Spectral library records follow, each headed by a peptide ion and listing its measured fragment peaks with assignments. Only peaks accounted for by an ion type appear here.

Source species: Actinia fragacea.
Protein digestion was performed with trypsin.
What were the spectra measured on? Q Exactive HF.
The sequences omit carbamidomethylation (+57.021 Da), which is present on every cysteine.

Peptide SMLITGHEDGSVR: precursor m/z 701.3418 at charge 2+
102.055 / 4 [imm(E)]; 110.071 / 16 [imm(H)]; 158.093 / 3 [y1-NH3];
175.119 / 22 [y1]; 191.085 / 28 [a2]; 195.087 / 3 [internal-GH];
199.180 / 11 [internal-LI-CO]; 215.139 / 7 [internal-IT]; 219.079 / 90 [b2];
227.176 / 6 [internal-LI]; 267.109 / 6 [internal-HE]; 328.224 / 6 [internal-LIT];
332.163 / 74 [b3]; 400.187 / 8 [y7²⁺]; 418.240 / 34 [y4];
428.698 / 13 [y8²⁺]; 445.248 / 5 [b4]; 470.218 / 6 [y9-H2O²⁺];
479.222 / 29 [y9²⁺]; 533.266 / 12 [y5]; 535.763 / 21 [y10²⁺];
546.297 / 4 [b5]; 592.305 / 15 [y11²⁺]; 662.310 / 19 [y6];
692.338 / 4 [prec-H2O²⁺]; 692.842 / 5 [prec-H2O²⁺ iso1]; 799.366 / 22 [y7];
856.389 / 51 [y8]; 939.431 / 4 [y9-H2O]; 940.418 / 5 [y9-NH3];
957.436 / 100 [y9]; 1070.520 / 33 [y10]; 1183.604 / 11 [y11]
Chance of being right: 0.99